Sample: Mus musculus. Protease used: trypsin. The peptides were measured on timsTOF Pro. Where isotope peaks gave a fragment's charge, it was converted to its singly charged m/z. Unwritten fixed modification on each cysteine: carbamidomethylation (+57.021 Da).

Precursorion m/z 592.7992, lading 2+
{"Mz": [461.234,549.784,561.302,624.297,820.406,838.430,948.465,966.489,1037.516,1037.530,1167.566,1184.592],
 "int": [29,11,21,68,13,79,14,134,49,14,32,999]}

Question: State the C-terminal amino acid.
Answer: Lysine, K.

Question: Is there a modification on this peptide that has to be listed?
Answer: Yes. On the peptide: hydroxyisobutyrylation on K4.

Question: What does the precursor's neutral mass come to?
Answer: With 1.00728 as the proton mass, (m/z − 1.00728) × 2 = 1183.584 Da.

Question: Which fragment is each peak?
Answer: 461.234: y5, 624.297: y6 +Y, 838.430: y7 +K[hydroxyisobutyryl], 966.489: y8 +Q, 1037.530: y9 +A, 561.302: b4, 820.406: b7-H2O, 1184.592: precursor

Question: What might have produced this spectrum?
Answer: {"FAQK[hydroxyisobutyryl]YGGAEK": "fairly confident"}

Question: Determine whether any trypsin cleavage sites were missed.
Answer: Zero.

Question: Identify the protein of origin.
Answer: Cysteine and glycine-rich protein 2 (Csrp2, P97314), residues 109 to 118 (other genes whose proteins hold it: 1).